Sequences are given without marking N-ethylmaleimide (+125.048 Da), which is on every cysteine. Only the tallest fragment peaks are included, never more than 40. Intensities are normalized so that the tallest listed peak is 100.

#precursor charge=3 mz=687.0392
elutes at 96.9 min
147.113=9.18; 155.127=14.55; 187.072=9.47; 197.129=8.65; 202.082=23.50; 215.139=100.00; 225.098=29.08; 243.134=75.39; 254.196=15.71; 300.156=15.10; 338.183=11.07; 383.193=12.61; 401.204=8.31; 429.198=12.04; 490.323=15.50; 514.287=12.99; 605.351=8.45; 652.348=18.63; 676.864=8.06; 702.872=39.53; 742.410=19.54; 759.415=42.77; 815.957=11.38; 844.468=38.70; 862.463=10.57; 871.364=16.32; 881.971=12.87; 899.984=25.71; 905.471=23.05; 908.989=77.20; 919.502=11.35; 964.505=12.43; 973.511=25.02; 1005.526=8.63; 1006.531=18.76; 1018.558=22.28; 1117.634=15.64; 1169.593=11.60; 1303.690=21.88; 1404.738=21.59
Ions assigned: 155.127 [y(1)] | 254.196 [y(2)] | 490.323 [y(4)] | 605.351 [y(5)] | 742.410 [y(6)] | 905.471 [y(7)] | 1018.558 [y(8)] | 1117.634 [y(9)] | 1303.690 [y(11)] | 652.348 [y(11)++] | 1404.738 [y(12)] | 702.872 [y(12)++] | 759.415 [y(13)++] | 815.957 [y(14)++] | 844.468 [y(15)++] | 908.989 [y(16)++] | 973.511 [y(17)++] | 243.134 [b(2)] | 429.198 [b(4)] | 899.984 [y(16)-H2O++] | 964.505 [y(17)-H2O++] | 215.139 [a(2)] | 401.204 [a(4)] | 187.072 [internal EG] | 300.156 [internal EGL]
Candidate: IEEGLLTGEVLYHDHVVK[Label:13C(6)15N(2)]
Match probability: 0.99
Intensity explained: 77% | Bonds covered: 15 of 17 | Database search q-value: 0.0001 | Taxon: Drosophila melanogaster | Neutral mass: 2058.096 Da

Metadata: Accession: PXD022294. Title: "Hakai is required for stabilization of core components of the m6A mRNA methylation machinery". The sample originates from Drosophila melanogaster. Sample conditions: strain: S2R+; material: cells; silac mix: Hakai knockdown (heavy) vs lacZ control knockdown (light), forward. Peptides were produced with trypsin as the protease. The spectra come from Q Exactive Plus, and fragmentation was by HCD.